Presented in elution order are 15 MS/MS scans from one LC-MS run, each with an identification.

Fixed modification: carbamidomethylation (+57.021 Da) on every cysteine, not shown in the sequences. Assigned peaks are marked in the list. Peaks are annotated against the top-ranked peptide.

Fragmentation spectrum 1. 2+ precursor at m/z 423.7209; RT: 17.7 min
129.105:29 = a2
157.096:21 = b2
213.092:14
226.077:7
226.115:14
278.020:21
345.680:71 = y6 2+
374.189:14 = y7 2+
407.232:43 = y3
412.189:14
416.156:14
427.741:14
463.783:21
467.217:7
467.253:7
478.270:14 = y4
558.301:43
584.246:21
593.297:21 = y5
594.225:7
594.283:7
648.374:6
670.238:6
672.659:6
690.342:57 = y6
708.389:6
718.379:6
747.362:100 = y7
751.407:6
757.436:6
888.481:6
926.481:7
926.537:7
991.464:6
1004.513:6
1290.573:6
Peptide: VGPDAPYK
Reliability: very high
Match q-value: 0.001 | Organism: Cicer arietinum

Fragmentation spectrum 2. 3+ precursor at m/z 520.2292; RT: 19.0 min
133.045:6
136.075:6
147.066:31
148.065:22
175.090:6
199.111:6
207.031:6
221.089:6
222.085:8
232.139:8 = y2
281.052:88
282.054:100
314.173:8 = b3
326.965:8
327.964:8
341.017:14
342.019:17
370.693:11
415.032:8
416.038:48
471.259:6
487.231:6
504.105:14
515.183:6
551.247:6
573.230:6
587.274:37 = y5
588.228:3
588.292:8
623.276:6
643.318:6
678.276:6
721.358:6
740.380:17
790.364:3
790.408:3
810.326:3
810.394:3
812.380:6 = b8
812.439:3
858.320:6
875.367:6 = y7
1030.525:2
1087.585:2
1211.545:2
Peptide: VDVSGPEQCPEEGR
Reliability: high
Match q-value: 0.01

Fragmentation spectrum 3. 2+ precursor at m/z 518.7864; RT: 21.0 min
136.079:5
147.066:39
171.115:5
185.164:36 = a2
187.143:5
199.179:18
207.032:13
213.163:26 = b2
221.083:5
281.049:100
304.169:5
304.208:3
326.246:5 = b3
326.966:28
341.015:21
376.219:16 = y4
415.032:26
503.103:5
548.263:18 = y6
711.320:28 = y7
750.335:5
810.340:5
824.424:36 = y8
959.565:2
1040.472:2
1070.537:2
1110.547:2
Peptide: VIIYGDGTAK
Reliability: high
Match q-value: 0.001 | Organism: Cicer arietinum

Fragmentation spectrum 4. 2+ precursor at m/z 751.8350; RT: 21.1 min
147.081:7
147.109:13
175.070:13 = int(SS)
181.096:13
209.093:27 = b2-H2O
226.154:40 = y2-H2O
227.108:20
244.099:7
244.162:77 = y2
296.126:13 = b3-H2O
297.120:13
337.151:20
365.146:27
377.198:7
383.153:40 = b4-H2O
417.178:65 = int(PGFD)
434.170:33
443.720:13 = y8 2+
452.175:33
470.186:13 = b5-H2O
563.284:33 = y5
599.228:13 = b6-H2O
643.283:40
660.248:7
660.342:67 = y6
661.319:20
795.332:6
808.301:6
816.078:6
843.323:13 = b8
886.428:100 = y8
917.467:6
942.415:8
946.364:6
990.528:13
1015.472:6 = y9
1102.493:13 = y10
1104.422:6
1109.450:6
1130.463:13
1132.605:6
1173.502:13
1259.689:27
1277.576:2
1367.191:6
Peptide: EPSSSEPEPGFDPK
Reliability: high
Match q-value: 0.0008 | Organism: Cicer arietinum

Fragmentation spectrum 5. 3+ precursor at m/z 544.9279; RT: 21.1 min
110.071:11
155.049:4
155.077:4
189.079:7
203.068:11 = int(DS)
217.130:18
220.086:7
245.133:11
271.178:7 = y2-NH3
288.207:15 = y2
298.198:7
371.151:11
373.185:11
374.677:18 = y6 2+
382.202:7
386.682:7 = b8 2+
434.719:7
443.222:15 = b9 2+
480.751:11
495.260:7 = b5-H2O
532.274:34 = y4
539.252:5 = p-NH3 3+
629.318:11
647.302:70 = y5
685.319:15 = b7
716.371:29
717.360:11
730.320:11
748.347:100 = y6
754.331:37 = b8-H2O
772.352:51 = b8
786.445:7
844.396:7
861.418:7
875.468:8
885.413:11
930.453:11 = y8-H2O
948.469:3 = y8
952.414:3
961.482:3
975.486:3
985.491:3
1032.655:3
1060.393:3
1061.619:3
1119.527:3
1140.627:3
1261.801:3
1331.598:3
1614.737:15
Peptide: KEGPTGDSLTDDELR
Reliability: high
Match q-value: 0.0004 | Organism: Cicer arietinum

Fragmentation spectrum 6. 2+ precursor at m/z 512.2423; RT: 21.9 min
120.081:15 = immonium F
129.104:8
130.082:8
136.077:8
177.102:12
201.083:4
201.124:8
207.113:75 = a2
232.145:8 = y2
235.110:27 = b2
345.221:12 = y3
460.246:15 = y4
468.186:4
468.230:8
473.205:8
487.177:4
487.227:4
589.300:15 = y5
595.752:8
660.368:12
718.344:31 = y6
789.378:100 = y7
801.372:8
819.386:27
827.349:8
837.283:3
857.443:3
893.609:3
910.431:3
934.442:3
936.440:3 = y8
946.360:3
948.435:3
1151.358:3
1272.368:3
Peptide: SFAEEDIGR
Reliability: very high
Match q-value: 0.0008 | Organism: Cicer arietinum

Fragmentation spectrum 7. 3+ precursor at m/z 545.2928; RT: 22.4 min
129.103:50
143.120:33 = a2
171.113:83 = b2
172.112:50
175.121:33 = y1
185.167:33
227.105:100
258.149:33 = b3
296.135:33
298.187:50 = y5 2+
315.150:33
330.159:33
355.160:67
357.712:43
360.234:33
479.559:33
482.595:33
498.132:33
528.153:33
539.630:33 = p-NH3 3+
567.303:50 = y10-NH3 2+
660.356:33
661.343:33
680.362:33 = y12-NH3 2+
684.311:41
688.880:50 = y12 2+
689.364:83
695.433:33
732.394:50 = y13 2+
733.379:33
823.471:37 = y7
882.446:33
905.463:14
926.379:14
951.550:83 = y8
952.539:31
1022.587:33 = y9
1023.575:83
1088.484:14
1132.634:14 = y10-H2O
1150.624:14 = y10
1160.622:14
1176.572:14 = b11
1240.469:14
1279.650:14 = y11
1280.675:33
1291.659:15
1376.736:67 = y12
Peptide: VASPEQAQEVHVALR
Reliability: very high
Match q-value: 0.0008 | Organism: Cicer arietinum

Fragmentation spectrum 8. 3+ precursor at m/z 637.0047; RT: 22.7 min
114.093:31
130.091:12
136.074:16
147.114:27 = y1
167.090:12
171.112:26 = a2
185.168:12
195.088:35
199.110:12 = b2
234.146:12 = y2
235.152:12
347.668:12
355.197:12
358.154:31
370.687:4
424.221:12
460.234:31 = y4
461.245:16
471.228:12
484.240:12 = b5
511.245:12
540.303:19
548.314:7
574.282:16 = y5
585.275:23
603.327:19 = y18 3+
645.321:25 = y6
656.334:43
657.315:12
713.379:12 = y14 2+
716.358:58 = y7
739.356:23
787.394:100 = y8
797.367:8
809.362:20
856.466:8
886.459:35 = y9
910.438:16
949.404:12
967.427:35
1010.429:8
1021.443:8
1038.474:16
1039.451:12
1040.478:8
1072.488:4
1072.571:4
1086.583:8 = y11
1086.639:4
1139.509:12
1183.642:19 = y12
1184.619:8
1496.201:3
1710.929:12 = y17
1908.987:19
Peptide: TPGDINKPSLVAAANPESK
Reliability: very high
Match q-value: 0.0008

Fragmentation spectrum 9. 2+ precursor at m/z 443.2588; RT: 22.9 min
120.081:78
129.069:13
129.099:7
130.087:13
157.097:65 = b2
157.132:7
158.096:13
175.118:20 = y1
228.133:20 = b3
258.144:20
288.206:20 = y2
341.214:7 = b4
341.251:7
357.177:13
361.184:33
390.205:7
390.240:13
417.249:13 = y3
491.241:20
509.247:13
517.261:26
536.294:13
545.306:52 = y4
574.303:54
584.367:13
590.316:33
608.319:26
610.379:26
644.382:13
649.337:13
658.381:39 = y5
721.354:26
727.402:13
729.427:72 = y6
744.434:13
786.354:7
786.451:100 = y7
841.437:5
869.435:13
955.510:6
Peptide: VGALQELR
Reliability: high
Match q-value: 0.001 | Organism: Cicer arietinum

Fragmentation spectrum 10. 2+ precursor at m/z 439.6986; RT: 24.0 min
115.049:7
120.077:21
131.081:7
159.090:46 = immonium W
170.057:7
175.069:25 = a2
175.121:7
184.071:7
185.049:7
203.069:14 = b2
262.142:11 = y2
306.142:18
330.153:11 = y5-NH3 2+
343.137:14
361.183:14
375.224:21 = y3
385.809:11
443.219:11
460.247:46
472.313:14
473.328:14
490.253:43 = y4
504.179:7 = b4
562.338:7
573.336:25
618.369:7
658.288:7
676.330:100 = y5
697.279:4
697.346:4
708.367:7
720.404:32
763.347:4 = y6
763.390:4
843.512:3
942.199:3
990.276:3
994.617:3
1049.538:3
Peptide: DSWDLDK
Reliability: high
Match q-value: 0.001 | Organism: Cicer arietinum

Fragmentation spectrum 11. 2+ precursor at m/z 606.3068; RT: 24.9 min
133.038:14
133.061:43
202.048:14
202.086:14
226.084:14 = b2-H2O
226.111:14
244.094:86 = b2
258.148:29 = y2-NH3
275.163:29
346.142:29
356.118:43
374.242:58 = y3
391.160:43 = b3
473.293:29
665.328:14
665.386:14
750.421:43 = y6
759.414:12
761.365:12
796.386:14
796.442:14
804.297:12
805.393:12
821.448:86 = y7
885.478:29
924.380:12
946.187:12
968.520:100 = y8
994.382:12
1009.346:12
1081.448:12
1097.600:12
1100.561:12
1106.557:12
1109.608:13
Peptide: DQFANYVVQK
Reliability: high
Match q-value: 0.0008

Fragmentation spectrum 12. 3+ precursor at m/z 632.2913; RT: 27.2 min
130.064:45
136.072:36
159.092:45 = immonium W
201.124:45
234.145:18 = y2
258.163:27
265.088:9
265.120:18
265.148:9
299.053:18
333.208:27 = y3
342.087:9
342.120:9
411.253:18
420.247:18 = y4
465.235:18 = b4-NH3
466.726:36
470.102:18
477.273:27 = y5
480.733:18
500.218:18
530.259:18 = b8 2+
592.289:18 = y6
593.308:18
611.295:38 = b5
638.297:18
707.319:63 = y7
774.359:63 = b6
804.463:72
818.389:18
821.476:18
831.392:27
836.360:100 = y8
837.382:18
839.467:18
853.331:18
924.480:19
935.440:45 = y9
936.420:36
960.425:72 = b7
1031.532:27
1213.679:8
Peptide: MRPPEYWVEDDGSVSK
Reliability: very high
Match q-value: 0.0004 | Organism: Cicer arietinum

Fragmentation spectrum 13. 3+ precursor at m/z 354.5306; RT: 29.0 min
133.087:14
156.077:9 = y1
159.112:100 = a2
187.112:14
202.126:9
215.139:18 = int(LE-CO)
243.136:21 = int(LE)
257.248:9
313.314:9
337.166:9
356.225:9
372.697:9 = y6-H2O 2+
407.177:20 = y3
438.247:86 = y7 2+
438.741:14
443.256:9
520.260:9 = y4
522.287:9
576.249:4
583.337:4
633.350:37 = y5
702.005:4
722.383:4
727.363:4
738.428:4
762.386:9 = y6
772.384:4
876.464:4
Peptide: SVLELLNHH
Reliability: very high
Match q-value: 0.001 | Organism: Cicer arietinum

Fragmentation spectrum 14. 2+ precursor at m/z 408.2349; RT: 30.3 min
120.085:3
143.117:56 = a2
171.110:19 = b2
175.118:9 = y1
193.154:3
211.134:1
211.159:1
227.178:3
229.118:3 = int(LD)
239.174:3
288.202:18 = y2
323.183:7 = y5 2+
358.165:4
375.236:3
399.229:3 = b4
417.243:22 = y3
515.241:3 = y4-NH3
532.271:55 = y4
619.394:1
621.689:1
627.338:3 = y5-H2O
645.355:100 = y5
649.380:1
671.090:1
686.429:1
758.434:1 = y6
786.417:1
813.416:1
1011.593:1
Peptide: GILDELR
Reliability: very high
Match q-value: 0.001 | Organism: Cicer arietinum

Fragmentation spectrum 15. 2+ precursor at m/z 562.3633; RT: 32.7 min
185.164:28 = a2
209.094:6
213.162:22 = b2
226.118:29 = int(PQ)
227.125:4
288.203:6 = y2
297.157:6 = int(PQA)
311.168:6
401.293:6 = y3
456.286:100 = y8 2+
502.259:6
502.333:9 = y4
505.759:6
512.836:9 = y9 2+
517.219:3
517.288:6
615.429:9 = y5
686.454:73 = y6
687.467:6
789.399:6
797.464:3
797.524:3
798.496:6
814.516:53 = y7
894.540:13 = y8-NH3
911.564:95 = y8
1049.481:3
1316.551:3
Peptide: VLPQALTLIR
Reliability: very high
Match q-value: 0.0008 | Organism: Cicer arietinum

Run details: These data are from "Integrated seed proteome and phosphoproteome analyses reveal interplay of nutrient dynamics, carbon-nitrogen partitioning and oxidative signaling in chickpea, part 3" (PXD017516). The sample comes from Cicer arietinum. Phenol extraction with methanolic ammonium acetate precipitation, TFE-based in-solution trypsin digestion, TiO2 phosphopeptide enrichment; LC-MS/MS on TripleTOF 6600. enzyme=trypsin. The instrument in this experiment was TripleTOF 6600.